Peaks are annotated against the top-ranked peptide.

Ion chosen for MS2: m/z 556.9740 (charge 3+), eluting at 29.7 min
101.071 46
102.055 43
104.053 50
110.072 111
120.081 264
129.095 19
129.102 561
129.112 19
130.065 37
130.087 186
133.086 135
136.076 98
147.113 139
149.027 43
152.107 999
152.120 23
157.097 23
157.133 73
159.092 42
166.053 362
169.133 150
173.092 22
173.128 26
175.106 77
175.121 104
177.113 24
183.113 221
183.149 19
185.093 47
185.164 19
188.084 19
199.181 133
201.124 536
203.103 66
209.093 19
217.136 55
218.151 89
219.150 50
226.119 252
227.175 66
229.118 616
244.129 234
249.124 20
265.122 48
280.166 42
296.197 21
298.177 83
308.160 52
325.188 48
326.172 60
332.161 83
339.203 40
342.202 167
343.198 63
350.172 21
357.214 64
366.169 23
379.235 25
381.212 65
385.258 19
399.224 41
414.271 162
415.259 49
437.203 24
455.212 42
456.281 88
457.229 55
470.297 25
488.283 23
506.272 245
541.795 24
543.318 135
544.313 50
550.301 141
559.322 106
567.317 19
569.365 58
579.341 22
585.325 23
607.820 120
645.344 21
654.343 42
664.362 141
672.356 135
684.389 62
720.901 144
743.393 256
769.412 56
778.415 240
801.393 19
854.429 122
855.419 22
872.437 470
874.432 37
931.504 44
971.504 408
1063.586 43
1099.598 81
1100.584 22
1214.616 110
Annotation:
m/z 102.055: imm. E
m/z 129.102: y1-H2O
m/z 130.087: y1-NH3
m/z 147.113: y1
m/z 199.181: internal-LL-CO
m/z 201.124: a2
m/z 218.151: y2
m/z 227.175: internal-LL
m/z 229.118: b2
m/z 244.129: internal-DK
m/z 298.177: internal-EK(cr)-CO
m/z 308.160: internal-EK(cr)-H2O
m/z 326.172: internal-EK(cr)
m/z 342.202: b3
m/z 343.198: internal-DKV
m/z 357.214: internal-LDK
m/z 414.271: y3
m/z 437.203: internal-EEK(cr)-H2O
m/z 455.212: internal-EEK(cr)
m/z 456.281: internal-LDKV
m/z 457.229: internal-DLLD
m/z 470.297: internal-LLDK
m/z 541.795: y9-NH3 2+
m/z 543.318: y4
m/z 550.301: y9 2+
m/z 607.820: y10 2+
m/z 654.343: y5-H2O
m/z 664.362: y11 2+
m/z 672.356: y5
m/z 720.901: y12 2+
m/z 743.393: y6
m/z 769.412: y13-H2O 2+
m/z 778.415: y13 2+
m/z 854.429: y7-H2O
m/z 872.437: y7
m/z 971.504: y8
m/z 1099.598: y9
m/z 1214.616: y10
Call: IDLLDKVEAEEK(cr)AK, probability 0.99
PTMs: crotonylation on K12 | Precursor error: +1.2 ppm | Intensity explained: 56% | Cleavages seen: 13 of 13 | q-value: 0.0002 | Organism: Escherichia coli | Neutral mass: 1667.900 Da

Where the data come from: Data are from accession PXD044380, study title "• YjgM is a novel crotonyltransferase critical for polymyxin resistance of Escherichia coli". Species of origin: Escherichia coli. The study asks whether lysine crotonylation occurs in Escherichia coli and how the crotonyltransferase YjgM affects polymyxin resistance through crotonylation of PmrA. Crotonylated peptides were enriched from whole-cell protein digests and analysed by LC-MS/MS. Only one wild-type run is deposited here. Recorded for this sample: material: whole-cell protein; genotype: wild type; extract: crotonyl-lysine peptide enrichment. Cleavage enzyme: trypsin. Peptides were fragmented with HCD and the spectra were recorded on Q Exactive.